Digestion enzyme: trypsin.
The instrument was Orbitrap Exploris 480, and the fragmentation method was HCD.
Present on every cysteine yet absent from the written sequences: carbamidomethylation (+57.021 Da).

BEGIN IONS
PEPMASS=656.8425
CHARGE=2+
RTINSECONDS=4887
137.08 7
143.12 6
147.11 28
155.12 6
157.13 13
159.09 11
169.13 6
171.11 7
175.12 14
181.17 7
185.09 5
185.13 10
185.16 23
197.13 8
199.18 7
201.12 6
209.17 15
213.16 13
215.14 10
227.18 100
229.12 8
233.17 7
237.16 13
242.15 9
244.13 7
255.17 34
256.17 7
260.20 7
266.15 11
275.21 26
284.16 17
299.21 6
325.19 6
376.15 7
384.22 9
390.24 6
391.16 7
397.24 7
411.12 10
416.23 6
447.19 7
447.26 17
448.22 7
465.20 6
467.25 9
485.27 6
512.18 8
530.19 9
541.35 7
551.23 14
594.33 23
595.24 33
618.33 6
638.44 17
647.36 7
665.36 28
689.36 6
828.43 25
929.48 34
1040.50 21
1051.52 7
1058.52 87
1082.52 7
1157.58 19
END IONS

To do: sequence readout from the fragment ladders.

Precursor: m/z 656.8425; charge: 2+; neutral mass: 1311.670 Da.

Reading from the C-terminal end, the y series starts at water plus a proton (19.018):
y1 147.11: +128.09 = K
y2 275.21: +128.10 = K
y3 390.24: +115.03 = D
y4 447.26: +57.02 = G
y5 594.33: +147.07 = F
y6 665.36: +71.03 = A
y7 828.43: +163.07 = Y
y8 929.48: +101.05 = T
y9 1058.52: +129.04 = E
y10 1157.58: +99.06 = V
Step from the final y ion to the whole peptide (MH+): 155.10 = L/I with the terminal +42.01

b ladder, read from the N-terminal end, beginning with a proton (1.007):
b(n) 255.17: +254.16 = unidentified residues
b(n) 384.22: +129.05 = E
b(n) 485.27: +101.05 = T

Assigned peptide [Acetyl]-LVETYAFGDKK, theoretical mass 1311.671 Da. The mass differences alone cannot distinguish L from I.

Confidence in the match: 85%
Matched peaks: 147.11 y1, 201.12 internal VE-28, 227.18 a2, 229.12 internal VE, 237.16 b2-18, 244.13 internal DK, 255.17 b2, 275.21 y2, 384.22 b3, 390.24 y3, 391.16 internal AFGD, 447.26 y4, 448.22 internal FGDK, 467.25 b4-18, 485.27 b4, 594.33 y5, 647.36 y6-18, 665.36 y6, 828.43 y7, 929.48 y8, 1040.50 y9-18, 1058.52 y9, 1157.58 y10